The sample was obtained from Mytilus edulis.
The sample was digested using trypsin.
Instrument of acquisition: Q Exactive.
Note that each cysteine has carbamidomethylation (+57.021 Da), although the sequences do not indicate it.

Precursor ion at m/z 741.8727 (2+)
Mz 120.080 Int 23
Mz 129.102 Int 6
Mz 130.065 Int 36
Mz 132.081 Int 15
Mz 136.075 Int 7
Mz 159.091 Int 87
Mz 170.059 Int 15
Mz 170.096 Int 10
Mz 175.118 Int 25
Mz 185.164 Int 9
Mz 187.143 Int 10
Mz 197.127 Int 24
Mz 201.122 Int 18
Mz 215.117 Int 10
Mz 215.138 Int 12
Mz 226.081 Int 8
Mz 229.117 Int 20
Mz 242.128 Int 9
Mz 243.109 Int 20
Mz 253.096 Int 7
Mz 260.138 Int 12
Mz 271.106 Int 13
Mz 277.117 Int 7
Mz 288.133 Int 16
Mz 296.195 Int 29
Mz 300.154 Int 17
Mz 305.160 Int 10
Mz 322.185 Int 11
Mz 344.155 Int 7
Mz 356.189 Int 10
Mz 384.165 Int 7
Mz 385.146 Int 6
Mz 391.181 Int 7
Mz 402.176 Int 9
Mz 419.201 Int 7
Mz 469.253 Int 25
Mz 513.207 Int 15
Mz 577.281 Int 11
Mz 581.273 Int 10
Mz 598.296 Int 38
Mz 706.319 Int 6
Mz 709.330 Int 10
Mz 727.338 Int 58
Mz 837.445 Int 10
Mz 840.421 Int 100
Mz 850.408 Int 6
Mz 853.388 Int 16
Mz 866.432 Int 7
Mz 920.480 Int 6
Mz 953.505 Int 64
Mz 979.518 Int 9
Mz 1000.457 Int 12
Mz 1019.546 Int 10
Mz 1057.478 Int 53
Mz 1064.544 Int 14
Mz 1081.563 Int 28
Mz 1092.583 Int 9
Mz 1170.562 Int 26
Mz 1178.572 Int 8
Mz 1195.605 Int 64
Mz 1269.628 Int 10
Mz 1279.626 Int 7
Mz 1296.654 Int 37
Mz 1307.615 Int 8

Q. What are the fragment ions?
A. [(120.080, "Imm-F"), (159.091, "Imm-W"), (175.118, "y1"), (243.109, "int(NQ)"), (260.138, "a2"), (277.117, "int(EF)"), (288.133, "b2"), (305.160, "y2-NH3"), (322.185, "y2"), (344.155, "int(TNQ)"), (356.189, "int(NQL)"), (384.165, "b3-H2O"), (385.146, "b3-NH3"), (402.176, "b3"), (469.253, "y3"), (513.207, "b4-NH3"), (581.273, "y4-NH3"), (598.296, "y4"), (709.330, "y5-H2O"), (727.338, "y5"), (840.421, "y6"), (953.505, "y7"), (1064.544, "y8-NH3"), (1081.563, "y8"), (1178.572, "y9-NH3"), (1195.605, "y9"), (1279.626, "y10-NH3"), (1296.654, "y10")]

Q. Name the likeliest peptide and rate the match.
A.
1. WTNQLLEEFFR	very strong, 99%

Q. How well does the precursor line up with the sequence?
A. Taking 741.8724 as the calculated m/z, the error equals +0.4 ppm.